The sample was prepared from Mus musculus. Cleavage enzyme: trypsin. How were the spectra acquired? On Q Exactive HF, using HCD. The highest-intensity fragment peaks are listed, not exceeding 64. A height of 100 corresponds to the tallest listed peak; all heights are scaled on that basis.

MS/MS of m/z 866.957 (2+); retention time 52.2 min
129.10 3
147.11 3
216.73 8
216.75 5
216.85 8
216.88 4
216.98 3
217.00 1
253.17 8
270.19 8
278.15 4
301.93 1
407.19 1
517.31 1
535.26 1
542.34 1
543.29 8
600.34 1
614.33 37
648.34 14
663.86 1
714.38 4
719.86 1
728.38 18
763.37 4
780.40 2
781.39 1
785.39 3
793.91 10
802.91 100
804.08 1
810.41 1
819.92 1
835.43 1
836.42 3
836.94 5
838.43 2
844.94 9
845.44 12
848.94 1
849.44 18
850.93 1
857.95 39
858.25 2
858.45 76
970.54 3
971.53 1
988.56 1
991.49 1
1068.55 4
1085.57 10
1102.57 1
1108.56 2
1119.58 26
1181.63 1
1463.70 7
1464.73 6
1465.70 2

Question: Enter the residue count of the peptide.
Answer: 15 residues.

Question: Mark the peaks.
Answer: y1+ +K (147.11) | y2+ +M (278.15) | y3+ +E (407.19) | y4+ +Q (535.26) | y5+ +L (648.34) | y6+ +D (763.37) | y9+ +VTR (1119.58) | y13+ (1463.70) | y14++ +R (810.41) | b2+ +LR (270.19) | b6+ (614.33) | b9+ +VTR (970.54) | b10+ +D (1085.57) | b10++ (543.29) | b12++ +LQ (663.86) | b13++ +E (728.38) | b14++ +M (793.91) | y1-H2O+ (129.10) | y9-NH3+ (1102.57) | b2-NH3+ (253.17) | b10-NH3+ (1068.55) | b11-NH3+ (1181.63) | b13-NH3++ (719.86) | b14-NH3++ (785.39) | parent-H2O++ (857.95) | parent-NH3++ (858.45)

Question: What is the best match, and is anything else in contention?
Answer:
1. LRGTADVTRDLQEMK | near certain

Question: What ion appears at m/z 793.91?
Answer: The m/z 793.91 peak is b14++, meaning the first 14 residues (LRGTADVTRDLQEM), charge 2+.